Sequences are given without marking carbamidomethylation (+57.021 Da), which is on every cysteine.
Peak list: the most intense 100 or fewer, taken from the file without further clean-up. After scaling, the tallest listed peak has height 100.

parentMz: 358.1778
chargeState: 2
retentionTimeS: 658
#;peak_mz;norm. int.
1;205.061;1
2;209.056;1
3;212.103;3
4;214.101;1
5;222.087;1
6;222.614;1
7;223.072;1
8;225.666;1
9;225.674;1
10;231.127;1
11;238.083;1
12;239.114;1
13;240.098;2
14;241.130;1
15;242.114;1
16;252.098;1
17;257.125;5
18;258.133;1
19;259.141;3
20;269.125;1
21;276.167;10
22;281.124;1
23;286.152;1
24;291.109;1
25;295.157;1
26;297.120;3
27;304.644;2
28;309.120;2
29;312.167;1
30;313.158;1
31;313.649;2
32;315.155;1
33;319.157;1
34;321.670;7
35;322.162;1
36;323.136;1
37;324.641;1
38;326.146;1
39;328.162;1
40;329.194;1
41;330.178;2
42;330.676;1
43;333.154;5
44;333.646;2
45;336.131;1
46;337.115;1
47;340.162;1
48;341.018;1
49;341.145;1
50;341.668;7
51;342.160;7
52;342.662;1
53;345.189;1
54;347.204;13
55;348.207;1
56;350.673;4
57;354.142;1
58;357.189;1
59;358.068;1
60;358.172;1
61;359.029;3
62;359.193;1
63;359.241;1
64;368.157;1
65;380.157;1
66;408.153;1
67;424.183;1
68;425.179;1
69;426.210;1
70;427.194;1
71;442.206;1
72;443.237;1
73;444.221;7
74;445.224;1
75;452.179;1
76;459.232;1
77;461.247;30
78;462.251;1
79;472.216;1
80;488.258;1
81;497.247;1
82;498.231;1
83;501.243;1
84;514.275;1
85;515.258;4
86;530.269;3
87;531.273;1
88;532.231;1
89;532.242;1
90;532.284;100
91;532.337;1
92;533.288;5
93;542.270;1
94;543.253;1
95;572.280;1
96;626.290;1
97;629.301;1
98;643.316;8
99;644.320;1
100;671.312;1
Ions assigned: none made
Candidate sequences: not identified
Precursor neutral mass: 714.341 Da

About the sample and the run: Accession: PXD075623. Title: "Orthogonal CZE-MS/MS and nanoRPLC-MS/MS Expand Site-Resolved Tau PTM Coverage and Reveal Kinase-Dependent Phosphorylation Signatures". The biological material was derived from Homo sapiens. Sample conditions: material: recombinant tau protein, isoform 0N3R; treatment: GSK3β kinase. Protease used: trypsin. MS2 spectra: HCD, acquired on Orbitrap Exploris 480.